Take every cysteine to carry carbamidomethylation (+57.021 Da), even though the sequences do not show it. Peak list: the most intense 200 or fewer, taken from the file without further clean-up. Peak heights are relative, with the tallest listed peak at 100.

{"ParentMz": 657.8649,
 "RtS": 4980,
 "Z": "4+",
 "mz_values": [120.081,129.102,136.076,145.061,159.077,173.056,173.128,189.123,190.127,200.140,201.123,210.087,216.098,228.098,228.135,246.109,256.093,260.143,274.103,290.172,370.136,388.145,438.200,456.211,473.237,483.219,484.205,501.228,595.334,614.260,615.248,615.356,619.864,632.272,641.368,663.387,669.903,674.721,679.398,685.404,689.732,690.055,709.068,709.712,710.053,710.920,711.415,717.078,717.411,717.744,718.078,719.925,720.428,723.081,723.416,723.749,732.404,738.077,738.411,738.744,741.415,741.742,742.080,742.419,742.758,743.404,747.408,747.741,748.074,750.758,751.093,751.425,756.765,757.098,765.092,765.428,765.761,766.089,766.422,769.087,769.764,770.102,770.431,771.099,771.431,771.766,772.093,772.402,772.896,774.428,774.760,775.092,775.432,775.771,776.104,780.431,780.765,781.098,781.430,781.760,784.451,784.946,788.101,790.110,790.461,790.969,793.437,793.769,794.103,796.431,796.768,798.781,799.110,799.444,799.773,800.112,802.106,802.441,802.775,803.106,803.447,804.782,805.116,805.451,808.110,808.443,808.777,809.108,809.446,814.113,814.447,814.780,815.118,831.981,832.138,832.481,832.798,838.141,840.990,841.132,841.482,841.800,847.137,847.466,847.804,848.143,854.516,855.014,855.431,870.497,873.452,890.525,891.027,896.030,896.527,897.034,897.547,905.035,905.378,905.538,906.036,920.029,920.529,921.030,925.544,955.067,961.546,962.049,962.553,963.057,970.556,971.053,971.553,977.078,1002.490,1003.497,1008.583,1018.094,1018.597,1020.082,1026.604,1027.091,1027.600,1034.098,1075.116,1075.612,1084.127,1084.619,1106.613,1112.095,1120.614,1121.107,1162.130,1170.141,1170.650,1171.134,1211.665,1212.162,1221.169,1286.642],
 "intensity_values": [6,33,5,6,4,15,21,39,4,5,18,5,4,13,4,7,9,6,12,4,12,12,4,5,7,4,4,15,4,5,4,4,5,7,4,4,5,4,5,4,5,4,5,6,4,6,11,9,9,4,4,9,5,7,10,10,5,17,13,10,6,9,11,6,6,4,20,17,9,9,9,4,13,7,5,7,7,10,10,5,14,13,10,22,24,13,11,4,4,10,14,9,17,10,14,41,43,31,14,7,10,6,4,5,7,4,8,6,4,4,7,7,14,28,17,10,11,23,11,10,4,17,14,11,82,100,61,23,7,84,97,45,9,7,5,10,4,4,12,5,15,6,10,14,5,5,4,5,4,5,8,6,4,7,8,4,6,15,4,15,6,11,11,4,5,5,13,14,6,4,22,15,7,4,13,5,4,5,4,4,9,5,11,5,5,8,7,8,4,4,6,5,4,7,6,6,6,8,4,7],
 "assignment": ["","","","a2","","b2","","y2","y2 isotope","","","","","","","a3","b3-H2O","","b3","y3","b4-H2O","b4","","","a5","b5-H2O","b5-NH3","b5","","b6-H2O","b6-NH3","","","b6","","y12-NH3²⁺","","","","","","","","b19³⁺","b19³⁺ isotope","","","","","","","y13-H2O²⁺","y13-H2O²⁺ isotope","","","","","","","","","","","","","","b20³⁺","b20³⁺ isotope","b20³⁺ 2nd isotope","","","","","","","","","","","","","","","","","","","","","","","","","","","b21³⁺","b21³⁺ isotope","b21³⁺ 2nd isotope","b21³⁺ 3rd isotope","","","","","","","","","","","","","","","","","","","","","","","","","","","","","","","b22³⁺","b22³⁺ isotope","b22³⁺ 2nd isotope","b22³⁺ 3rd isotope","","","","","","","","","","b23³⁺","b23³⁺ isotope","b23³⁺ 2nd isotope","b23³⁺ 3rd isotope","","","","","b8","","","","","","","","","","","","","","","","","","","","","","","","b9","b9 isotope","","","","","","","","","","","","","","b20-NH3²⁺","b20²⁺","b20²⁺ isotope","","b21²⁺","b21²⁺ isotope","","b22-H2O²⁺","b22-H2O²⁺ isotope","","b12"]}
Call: DGTNLMKIELGNKELKRGELVTVA - secure, 99%
Modifications: none; Molecular formula: C113H198N32O37S; Theoretical neutral mass: 2627.4316 Da; Cleavages seen: 13 of 23; Protein match: Transcriptional repressor CTCFL-like (LOC113503682, A0A7E5WLA4); Taxon: Trichoplusia ni; Order not shown by the fragments: D1-G2, K7-I8, L10-N12, K13-E19

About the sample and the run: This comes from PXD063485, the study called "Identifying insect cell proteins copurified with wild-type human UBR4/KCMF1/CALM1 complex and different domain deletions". The sample derives from Trichoplusia ni. Experimental condition: strain: High Five cells; material: purified recombinant human UBR4/KCMF1/CALM1 complex with copurified insect proteins; extract: HisTrap affinity and size-exclusion purification. The digesting enzyme was Asp-N. The instrument in this experiment was Orbitrap Exploris 480; ions were fragmented by HCD.